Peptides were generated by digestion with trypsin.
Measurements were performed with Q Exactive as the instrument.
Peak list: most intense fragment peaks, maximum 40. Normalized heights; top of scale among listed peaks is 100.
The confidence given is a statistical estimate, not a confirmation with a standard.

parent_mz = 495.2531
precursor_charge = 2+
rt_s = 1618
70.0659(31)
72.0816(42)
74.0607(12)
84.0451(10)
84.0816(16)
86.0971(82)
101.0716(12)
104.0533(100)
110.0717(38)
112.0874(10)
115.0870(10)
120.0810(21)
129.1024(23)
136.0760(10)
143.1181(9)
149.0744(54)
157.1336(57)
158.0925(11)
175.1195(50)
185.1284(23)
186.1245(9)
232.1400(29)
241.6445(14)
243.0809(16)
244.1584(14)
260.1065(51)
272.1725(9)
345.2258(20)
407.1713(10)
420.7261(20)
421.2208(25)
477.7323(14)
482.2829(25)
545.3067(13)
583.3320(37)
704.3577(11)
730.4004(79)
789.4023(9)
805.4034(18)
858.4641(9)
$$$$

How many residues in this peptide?
8 residues long.

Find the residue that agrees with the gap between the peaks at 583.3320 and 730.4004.
The residue matching the gap of 147.0684 is phenylalanine (F), residue mass 147.0684.

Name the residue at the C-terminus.
Arginine [R].

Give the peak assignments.
y1 = 175.1195, y2 = 232.1400, y3 = 345.2258, y4 = 482.2829, y4^2 = 241.6445, y5 = 583.3320, y6 = 730.4004, y7 = 858.4641, b2 = 260.1065, b3 = 407.1713, y1-NH3 = 158.0925, y7-H2O^2 = 420.7261, y7-NH3^2 = 421.2208, b2-NH3 = 243.0809, imm. T = 74.0607, imm. Q-NH3 = 84.0451, imm. L/I = 86.0971, imm. Q = 101.0716, imm. M = 104.0533, imm. H = 110.0717, imm. R-NH3 = 112.0874, imm. F = 120.0810

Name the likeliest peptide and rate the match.
MQFTHLGR 99%

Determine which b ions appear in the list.
b2 and b3.

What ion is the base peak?
Assignment for m/z 104.0533: imm. M, i.e. the immonium ion of methionine.

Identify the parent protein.
Sugar-phosphate dehydrogenase (FRAAL4438, Q0RHE9), residues 1 to 8.